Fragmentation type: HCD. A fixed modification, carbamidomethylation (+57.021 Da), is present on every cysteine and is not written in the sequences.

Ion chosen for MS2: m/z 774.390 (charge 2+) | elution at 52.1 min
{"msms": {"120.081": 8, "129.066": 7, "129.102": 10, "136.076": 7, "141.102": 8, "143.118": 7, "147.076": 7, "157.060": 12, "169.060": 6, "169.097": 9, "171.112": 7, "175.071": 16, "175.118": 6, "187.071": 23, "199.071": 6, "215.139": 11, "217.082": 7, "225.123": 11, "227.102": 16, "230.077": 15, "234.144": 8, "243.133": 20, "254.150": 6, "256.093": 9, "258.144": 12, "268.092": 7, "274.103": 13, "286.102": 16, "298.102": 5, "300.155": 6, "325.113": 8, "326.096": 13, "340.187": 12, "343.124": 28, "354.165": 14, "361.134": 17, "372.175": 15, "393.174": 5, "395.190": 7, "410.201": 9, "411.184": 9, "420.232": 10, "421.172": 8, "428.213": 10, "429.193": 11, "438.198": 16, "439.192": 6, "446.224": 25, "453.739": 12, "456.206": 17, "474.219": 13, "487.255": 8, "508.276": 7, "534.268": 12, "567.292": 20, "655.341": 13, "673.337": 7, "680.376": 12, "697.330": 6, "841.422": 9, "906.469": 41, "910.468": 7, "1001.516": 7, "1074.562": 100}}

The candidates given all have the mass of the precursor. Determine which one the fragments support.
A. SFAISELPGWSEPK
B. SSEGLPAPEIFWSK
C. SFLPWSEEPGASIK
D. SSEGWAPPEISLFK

The answer is B. Counting the matched b and y ions gives 0 for A, 9 for B, 0 for C and 2 for D.

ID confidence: 99%
Peaks accounted for: F immonium = 120.081, y1-H2O = 129.102, int(PA-CO) = 141.102, int(GL-CO) = 143.118, a2 = 147.076, b2-H2O = 157.060, int(EG-H2O) = 169.060, int(PA) = 169.097, int(GL) = 171.112, b2 = 175.071, int(EG) = 187.071, int(SE-H2O) = 199.071, int(EI-CO) = 215.139, int(SE) = 217.082, int(EI-H2O) = 225.123, int(PE) = 227.102, y2 = 234.144, int(EI) = 243.133, int(SEG-H2O) = 256.093, int(SEG) = 274.103, b3-H2O = 286.102, int(EGL) = 300.155, int(PEI) = 340.187, b4-H2O = 343.124, b4 = 361.134, int(PAPE) = 395.190, a5 = 446.224, y7^2 = 453.739, b5-H2O = 456.206, b5 = 474.219, int(PEIF) = 487.255, int(PAPEI) = 508.276, int(IFWS) = 534.268, y4 = 567.292, int(PAPEIF) = 655.341, int(PEIFW) = 673.337, y5 = 680.376, y7 = 906.469, y9 = 1074.562